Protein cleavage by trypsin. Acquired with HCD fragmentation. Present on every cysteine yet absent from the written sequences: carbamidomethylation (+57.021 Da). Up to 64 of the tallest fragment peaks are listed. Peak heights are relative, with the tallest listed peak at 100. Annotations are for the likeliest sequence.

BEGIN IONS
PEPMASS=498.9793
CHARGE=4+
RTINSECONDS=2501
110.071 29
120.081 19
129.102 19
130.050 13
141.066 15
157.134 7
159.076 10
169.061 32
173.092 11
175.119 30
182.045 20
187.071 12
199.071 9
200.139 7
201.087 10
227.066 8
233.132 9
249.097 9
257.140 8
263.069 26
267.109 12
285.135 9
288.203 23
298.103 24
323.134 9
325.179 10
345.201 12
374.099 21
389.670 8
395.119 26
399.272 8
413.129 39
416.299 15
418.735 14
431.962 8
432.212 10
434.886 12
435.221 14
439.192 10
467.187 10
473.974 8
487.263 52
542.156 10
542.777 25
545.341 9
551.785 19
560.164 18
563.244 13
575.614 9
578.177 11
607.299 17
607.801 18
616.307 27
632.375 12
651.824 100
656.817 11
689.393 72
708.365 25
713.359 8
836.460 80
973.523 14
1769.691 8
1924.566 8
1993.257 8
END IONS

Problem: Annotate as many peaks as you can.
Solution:
ion	m/z
y1 +R	175.12
y2 +I	288.20
y3 +K	416.30
y4 +E	545.34
y5 +S	632.38
y6 +G	689.39
y6 2+	345.20
y7 +F	836.46
y7 2+	418.74
y8 +H	973.52
y8 2+	487.26
y8 3+	325.18
y9 2+ +E	551.79
y10 2+ +E	616.31
y11 2+ +A	651.82
y11 3+	434.89
y12 2+ +I	708.37
b2 +EG	187.07
b5 +EDM[Oxidation]	578.18
y3-NH3	399.27
y3-NH3 2+	200.14
y9-H2O 2+	542.78
y10-H2O 2+	607.30
y10-NH3 2+	607.80
b2-H2O	169.06
b3-H2O	298.10
b4-H2O	413.13
b5-H2O	560.16
a2	159.08
int AE-CO	173.09
int AE	201.09
int EH-H2O	249.10
int HF-CO	257.14
int DM[Oxidation]	263.07
int EH	267.11
int HF	285.14
int AEEH	467.19
immonium H	110.07
immonium F	120.08
y11 3+ M+1	435.22

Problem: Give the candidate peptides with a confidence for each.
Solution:
* EGEDM[Oxidation]IAEEHFGSEKIR, probability 0.99

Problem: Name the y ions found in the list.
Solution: y1, y2, y3, y4, y5, y6, y7, y8, y9, y10, y11 and y12.

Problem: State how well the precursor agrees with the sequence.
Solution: The calculated value is m/z 498.9796, and the resulting error is -0.7 ppm.

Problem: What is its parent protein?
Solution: Spectrin beta chain, non-erythrocytic 1 (SPTBN1, Q01082), residues 700 to 716.